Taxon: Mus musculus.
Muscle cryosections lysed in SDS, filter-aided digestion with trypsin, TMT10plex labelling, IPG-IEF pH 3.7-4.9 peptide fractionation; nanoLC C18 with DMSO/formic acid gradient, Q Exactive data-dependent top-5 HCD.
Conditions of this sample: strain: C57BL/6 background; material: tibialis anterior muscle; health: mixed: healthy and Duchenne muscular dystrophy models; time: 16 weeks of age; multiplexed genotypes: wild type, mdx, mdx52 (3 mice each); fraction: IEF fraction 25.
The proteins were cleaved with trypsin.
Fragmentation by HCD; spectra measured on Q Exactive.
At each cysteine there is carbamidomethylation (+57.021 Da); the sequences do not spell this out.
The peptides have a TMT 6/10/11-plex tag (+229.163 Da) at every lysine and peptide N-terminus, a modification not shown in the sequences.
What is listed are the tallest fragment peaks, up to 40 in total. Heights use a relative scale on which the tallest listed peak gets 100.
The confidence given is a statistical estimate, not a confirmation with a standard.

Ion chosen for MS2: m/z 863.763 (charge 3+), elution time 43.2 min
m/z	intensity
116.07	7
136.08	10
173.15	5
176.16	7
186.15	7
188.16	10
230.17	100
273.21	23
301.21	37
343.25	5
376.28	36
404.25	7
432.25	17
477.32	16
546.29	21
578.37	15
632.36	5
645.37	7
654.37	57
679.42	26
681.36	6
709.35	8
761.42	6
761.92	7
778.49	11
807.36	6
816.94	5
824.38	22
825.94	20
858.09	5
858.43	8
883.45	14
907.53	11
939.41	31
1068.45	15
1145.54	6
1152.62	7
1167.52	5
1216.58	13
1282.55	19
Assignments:
- y1 +K, 376.28
- y2 +T, 477.32
- y3 +T, 578.37
- y4 +T, 679.42
- y5 +V, 778.49
- y6 +E, 907.53
- y9 2+ +E[+14.0157]TR, 654.37
- y11 2+ +VD, 761.42
- y12 2+ +E, 825.94
- y13 2+ +D, 883.45
- b1 +A, 301.21
- b2 +M, 432.25
- b3 +N, 546.29
- b4 +Y, 709.35
- b5 +D, 824.38
- b6 +D, 939.41
- b7 +E, 1068.45
- b8 +V, 1167.52
- b9 +D, 1282.55
- y9-H2O 2+, 645.37
- y12-H2O 2+, 816.94
- b5-NH3, 807.36
- a1, 273.21
- a2, 404.25
- a4, 681.36
- p-NH3 3+, 858.09
- immonium Y, 136.08
- intact tag, 230.17
- y11 2+ M+1, 761.92
- p-NH3 3+ M+1, 858.43
Top candidate: AMNYDDEVDE[+14.0157]TREVTTTK, 70% / AMNYDDEVDETR[+14.0157]EVTTTK, 15% / AMNYDDEVDETRE[+14.0157]VTTTK, 5%
Species: Mus musculus